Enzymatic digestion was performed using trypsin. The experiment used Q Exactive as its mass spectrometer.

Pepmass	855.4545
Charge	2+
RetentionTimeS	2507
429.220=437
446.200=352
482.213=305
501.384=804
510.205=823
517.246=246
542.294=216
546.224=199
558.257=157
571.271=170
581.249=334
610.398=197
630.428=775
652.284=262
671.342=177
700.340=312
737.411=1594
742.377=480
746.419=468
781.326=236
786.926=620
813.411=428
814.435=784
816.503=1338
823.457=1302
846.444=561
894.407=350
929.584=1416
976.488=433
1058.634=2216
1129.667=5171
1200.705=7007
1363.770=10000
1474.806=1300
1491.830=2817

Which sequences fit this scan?
M[+15.9949]AQYAAELWELLKK
Confidence: 0.99
Runners-up: none

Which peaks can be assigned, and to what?
* 482.213 = a4
* 501.384 = y4
* 510.205 = b4
* 517.246 = b5-CH4SO
* 558.257 = internal ELWE
* 581.249 = b5
* 630.428 = y5
* 652.284 = b6
* 737.411 = y12-H2O++
* 746.419 = y12++
* 781.326 = b7
* 816.503 = y6
* 823.457 = parent-CH4SO++
* 846.444 = parent-H2O++
* 894.407 = b8
* 929.584 = y7
* 1058.634 = y8
* 1129.667 = y9
* 1200.705 = y10
* 1363.770 = y11
* 1474.806 = y12-NH3
* 1491.830 = y12

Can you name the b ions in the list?
b4, b5, b6, b7 and b8.

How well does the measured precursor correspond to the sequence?
From the calculated m/z, 855.4502, an error of +5.0 ppm follows.